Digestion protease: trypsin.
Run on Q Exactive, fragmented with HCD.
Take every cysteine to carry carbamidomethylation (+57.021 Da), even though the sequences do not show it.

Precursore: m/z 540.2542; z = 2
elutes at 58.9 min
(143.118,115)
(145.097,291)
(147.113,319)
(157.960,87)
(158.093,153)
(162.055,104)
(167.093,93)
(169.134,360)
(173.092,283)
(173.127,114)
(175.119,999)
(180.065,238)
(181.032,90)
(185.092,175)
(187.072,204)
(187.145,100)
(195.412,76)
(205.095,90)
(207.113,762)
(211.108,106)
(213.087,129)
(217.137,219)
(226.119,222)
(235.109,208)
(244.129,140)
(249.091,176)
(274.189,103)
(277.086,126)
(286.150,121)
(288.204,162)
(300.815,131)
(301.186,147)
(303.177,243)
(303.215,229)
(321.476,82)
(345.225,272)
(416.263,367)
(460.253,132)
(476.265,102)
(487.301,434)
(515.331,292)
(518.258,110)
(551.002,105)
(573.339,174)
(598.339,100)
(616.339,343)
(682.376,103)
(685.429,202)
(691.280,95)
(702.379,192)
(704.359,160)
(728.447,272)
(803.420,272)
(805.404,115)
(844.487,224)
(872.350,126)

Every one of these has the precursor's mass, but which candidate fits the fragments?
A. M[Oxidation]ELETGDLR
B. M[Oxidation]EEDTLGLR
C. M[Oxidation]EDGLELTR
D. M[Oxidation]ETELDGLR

M[Oxidation]ETELDGLR, listed as D. How many b and y ions match? 5 for A, 5 for B, 3 for C and 8 for D.

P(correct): 99%
Matched peaks: [(158.093, "y1-NH3+"), (175.119, "y1+"), (213.087, "b2-CH4SO+"), (249.091, "a2+"), (277.086, "b2+"), (288.204, "y2+"), (345.225, "y3+"), (460.253, "y4+"), (573.339, "y5+"), (702.379, "y6+"), (803.420, "y7+")]